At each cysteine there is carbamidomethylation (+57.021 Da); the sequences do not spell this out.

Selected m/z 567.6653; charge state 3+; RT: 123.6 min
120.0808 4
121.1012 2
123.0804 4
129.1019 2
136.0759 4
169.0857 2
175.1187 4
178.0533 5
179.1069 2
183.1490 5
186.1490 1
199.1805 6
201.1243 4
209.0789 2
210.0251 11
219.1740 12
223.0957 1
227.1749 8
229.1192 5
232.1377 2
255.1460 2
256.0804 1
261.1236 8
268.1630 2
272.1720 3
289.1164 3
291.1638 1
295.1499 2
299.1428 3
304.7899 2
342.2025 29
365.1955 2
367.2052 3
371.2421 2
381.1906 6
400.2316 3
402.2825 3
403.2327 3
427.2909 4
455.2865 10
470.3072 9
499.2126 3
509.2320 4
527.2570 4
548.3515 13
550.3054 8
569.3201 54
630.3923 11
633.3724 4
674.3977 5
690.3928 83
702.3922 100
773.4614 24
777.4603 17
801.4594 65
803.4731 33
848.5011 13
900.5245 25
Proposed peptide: VGRIFEVPLGYVVPR
Probability correct: 0.99
PTMs: none
Precursor mass error: -1.9 ppm
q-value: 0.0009
Protein: Cytochrome c oxidase subunit (COX90, Q8LK22)
Residues: 19-33
Species: Chlamydomonas reinhardtii
Measured neutral mass: 1699.974 Da
Assigned peaks:
mz,ion
120.0808,imm(F)
129.1019,a2
136.0759,imm(Y)
175.1187,y1
201.1243,int(EV-CO)
229.1192,int(EV)
255.1460,y2-NH3
268.1630,int(PLG)
272.1720,y2
371.2421,y3
470.3072,y4
633.3724,y5
674.3977,a6
690.3928,y6
702.3922,b6
773.4614,a7
801.4594,b7
803.4731,y7
900.5245,y8

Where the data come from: The sample derives from Chlamydomonas reinhardtii. Enzymatic digestion was performed using trypsin. Tandem mass spectra were obtained on Q Exactive HF.